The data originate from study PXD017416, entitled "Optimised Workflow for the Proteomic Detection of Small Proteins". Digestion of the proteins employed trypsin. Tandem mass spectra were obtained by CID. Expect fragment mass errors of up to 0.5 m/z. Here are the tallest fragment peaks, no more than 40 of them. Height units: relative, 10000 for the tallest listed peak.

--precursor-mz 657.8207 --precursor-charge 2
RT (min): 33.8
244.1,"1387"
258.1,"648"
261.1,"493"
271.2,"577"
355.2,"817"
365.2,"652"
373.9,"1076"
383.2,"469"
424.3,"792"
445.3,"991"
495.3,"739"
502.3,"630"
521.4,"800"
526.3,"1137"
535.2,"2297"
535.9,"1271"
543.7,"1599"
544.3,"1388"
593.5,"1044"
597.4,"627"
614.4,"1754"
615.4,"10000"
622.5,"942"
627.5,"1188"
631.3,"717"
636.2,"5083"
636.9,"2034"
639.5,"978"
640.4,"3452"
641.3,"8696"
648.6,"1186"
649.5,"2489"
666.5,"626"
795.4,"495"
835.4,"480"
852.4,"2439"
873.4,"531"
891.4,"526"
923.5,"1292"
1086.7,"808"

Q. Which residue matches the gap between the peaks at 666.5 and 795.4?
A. The interval measures 128.9 and matches glutamate (E), residue mass 129.0.

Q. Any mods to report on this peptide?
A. Yes, the following: carbamylation on K7.

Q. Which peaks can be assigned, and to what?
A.
261.1,y2
424.3,y3
495.3,y4
666.5,y5
795.4,y6
852.4,y7
923.5,y8
1086.7,y9
593.5,y10(2+)
891.4,b8
244.1,y2-NH3
835.4,y7-NH3
445.3,b4-H2O
502.3,b5-H2O
631.3,b6-H2O
873.4,b8-H2O

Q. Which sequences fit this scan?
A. EVYAGEK(+43.01)AYNK
Confidence: 90%
Also possible: none close

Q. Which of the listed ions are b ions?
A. b8.

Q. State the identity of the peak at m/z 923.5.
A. The annotation at m/z 923.5 is y8, which stands for the last 8 residues (AGEKAYNK), charge 1+.